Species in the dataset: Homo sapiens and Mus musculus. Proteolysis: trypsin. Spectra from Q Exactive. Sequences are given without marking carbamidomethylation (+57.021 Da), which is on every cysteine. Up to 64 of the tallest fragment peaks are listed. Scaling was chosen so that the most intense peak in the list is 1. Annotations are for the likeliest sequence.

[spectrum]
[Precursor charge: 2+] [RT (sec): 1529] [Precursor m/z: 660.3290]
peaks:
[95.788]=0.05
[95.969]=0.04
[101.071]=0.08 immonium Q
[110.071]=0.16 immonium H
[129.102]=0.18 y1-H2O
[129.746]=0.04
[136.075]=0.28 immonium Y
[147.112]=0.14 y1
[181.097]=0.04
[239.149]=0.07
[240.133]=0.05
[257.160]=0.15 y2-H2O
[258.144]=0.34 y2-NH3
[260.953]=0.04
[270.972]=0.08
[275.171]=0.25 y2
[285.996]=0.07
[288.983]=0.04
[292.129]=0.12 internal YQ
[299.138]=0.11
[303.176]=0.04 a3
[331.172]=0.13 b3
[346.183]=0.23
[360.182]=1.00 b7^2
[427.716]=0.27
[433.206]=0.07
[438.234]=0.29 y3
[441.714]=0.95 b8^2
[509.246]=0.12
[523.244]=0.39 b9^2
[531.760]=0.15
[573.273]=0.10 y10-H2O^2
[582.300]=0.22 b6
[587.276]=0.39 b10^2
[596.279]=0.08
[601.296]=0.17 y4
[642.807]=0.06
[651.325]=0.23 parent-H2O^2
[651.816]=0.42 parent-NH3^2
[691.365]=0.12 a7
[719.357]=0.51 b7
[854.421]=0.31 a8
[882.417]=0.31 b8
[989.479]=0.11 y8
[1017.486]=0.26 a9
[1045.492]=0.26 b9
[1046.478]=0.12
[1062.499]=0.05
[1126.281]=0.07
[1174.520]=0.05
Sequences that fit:
* RSSPPGHYYQK | 0.99
PTMs: none | Molecular formula: C59H86N18O17 | Precursor error: +1.2 ppm | Bonds covered: 6 of 10 | Precursor neutral mass: 1318.643 Da | Residues the ladder does not order: R1-S3, P4-G6